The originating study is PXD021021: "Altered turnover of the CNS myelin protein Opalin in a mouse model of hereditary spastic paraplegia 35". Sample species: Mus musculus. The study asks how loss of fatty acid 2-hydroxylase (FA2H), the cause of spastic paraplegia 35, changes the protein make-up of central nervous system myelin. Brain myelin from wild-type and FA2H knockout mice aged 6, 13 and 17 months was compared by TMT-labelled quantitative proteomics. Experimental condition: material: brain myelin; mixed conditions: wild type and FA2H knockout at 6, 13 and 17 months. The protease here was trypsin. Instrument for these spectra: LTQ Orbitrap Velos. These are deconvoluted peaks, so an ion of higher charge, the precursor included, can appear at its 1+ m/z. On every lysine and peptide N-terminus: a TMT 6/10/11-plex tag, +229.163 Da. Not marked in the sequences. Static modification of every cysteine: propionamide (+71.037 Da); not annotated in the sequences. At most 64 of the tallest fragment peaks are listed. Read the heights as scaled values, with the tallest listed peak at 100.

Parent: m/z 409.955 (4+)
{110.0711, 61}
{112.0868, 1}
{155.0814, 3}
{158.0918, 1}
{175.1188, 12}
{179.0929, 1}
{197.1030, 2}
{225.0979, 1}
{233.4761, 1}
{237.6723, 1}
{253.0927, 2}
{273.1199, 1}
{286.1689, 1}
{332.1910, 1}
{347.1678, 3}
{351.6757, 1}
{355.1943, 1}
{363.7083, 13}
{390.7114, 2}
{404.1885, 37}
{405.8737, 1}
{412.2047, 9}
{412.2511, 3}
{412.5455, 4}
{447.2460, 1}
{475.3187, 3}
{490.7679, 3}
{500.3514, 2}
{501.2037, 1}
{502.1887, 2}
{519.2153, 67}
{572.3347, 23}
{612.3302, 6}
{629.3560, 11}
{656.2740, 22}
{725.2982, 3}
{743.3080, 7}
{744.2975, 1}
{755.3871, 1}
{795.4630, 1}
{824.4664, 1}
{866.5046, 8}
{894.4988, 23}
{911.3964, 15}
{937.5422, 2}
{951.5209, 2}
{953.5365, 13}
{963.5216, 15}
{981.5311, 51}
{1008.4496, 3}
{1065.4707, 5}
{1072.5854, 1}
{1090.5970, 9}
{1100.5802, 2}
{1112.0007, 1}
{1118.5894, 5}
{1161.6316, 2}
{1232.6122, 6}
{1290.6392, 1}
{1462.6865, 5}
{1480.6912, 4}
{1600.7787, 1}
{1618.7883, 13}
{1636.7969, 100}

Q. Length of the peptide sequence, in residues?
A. 14 residues.

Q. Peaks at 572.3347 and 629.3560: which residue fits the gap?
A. The residue mass of glycine (G) is 57.0215, which matches the gap of 57.0213.

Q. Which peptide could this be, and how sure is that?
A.
1. RADGPPASHDGGDR: 99%

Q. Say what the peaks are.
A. 110.07 -> H immonium; 112.09 -> R-NH3 immonium; 155.08 -> internal GP; 158.09 -> y(1)-NH3; 175.12 -> y(1); 197.10 -> internal SH-CO; 225.10 -> internal SH; 253.09 -> internal HD; 273.12 -> y(2)-NH3; 347.17 -> y(3); 355.19 -> b(5)-NH3 2+; 363.71 -> b(5) 2+; 404.19 -> y(4); 501.20 -> y(5)-H2O; 502.19 -> y(5)-NH3; 519.22 -> y(5); 572.33 -> b(3); 612.33 -> b(4)-NH3; 629.36 -> b(4); 656.27 -> y(6); 725.30 -> y(7)-H2O; 743.31 -> y(7); 866.50 -> a(7); 894.50 -> b(7); 911.40 -> y(9); 953.54 -> a(8); 963.52 -> b(8)-H2O; 981.53 -> b(8); 1008.45 -> y(10); 1065.47 -> y(11); 1090.60 -> a(9); 1100.58 -> b(9)-H2O; 1118.59 -> b(9); 1290.64 -> b(11); 1462.69 -> b(13); 1636.80 -> parent